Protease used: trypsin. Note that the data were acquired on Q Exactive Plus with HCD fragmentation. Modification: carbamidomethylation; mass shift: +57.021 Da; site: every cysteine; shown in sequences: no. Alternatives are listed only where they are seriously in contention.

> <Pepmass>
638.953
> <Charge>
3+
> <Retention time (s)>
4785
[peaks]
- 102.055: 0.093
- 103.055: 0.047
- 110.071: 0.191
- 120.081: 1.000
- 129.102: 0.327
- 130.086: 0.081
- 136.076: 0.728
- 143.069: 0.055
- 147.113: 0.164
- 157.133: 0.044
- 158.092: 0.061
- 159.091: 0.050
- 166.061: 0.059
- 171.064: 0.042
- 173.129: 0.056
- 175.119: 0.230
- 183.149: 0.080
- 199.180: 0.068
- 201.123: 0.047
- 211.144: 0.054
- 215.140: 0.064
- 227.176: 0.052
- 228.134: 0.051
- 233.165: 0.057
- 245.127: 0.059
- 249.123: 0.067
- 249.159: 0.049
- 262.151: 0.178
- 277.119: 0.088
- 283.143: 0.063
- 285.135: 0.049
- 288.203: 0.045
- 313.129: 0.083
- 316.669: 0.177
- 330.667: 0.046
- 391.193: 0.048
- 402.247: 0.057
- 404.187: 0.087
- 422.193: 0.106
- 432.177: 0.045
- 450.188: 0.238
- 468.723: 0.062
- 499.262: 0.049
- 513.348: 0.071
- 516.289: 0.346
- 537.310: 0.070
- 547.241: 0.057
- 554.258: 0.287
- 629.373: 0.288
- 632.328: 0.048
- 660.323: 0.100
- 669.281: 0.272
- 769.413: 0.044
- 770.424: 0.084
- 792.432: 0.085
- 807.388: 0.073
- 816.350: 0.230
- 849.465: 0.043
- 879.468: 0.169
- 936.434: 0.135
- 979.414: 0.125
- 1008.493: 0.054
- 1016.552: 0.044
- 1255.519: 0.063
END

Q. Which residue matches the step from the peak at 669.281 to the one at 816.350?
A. The gap comes to 147.069. The residue that fits is phenylalanine (F), residue mass 147.068.

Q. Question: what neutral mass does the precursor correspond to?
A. The expression (m/z − 1.00728) × 3 evaluates to 1913.837 Da.

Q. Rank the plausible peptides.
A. [Formyl]-HFHPLFEYFDYESR - strong, 85%

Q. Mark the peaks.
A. 102.055 is E immonium, 110.071 is H immonium, 120.081 is F immonium, 136.076 is Y immonium, 158.092 is y1-NH3, 166.061 is b1, 175.119 is y1, 183.149 is internal PL-CO, 211.144 is internal PL, 245.127 is y2-NH3, 249.123 is internal FE-CO, 262.151 is y2, 277.119 is internal FE, 285.135 is a2, 313.129 is b2, 330.667 is b5^2+, 391.193 is y3, 422.193 is a3, 432.177 is b3-H2O, 450.188 is b3, 468.723 is b7^2+, 547.241 is b4, 554.258 is y4, 632.328 is a5, 660.323 is b5, 669.281 is y5, 807.388 is b6, 816.350 is y6, 936.434 is b7, 979.414 is y7, 1255.519 is y9